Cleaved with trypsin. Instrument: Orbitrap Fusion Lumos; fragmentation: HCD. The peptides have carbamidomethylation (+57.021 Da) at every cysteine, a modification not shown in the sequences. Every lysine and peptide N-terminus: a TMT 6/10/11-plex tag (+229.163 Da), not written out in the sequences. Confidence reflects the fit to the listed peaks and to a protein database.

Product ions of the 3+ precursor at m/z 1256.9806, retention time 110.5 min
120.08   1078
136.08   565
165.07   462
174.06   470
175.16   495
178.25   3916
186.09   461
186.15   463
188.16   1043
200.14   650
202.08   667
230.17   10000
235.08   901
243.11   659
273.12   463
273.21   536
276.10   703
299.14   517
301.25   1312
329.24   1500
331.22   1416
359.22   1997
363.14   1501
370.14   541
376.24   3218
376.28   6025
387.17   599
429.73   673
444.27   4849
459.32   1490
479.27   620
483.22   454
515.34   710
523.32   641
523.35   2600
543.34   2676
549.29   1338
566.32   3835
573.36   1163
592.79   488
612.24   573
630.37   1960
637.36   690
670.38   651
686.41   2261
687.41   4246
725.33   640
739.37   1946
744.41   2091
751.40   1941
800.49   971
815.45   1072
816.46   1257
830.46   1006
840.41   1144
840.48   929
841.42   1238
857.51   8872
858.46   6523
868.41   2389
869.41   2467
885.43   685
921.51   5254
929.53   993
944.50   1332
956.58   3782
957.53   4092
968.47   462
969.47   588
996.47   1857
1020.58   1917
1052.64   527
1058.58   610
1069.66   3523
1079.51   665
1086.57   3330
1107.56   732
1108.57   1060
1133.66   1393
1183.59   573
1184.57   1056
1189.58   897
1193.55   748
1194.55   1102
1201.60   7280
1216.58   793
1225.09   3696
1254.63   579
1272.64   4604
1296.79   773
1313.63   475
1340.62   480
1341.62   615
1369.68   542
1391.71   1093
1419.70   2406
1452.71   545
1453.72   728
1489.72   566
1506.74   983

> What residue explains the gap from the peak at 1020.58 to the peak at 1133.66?
The observed gap, 113.08, agrees with the residue mass of leucine or isoleucine (L/I), 113.08.

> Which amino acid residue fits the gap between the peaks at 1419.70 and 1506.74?
The spacing of 87.04 matches serine (S), whose residue mass is 87.03.

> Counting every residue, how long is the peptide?
The peptide has 31 residues.

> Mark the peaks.
376.28 is y1, 523.32 is y2, 637.36 is y3, 751.40 is y4, 921.51 is y6, 1020.58 is y7, 1133.66 is y8, 1058.58 is y18++, 329.24 is b1, 444.27 is b2, 543.34 is b3, 630.37 is b4, 744.41 is b5, 858.46 is b6, 957.53 is b7, 1086.57 is b8, 1201.60 is b9, 1272.64 is b10, 1419.70 is b11, 1506.74 is b12, 459.32 is y2-CH4SO, 573.36 is y3-CH4SO, 687.41 is y4-CH4SO, 800.49 is y5-CH4SO, 857.51 is y6-CH4SO, 956.58 is y7-CH4SO, 1069.66 is y8-CH4SO, 1296.79 is y10-CH4SO, 1183.59 is b9-H2O, 1184.57 is b9-NH3, 1254.63 is b10-H2O, 1489.72 is b12-NH3, 301.25 is a1, 515.34 is a3, 830.46 is a6, 929.53 is a7, 1391.71 is a11, 243.11 is internal GAN, 273.12 is internal ANS, 363.14 is internal SM(ox)Q, 387.17 is internal NSGQ, 120.08 is immonium F, 230.17 is whole tag

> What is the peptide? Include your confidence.
VDVSNNVEDAFSM(ox)QIGANSGQNILVGINNM(ox)K
ID confidence: 0.99

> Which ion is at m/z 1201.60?
At m/z 1201.60 the ion is b9, which denotes the first 9 residues (VDVSNNVED), charge 1+.

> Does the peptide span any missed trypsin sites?
Count: 0.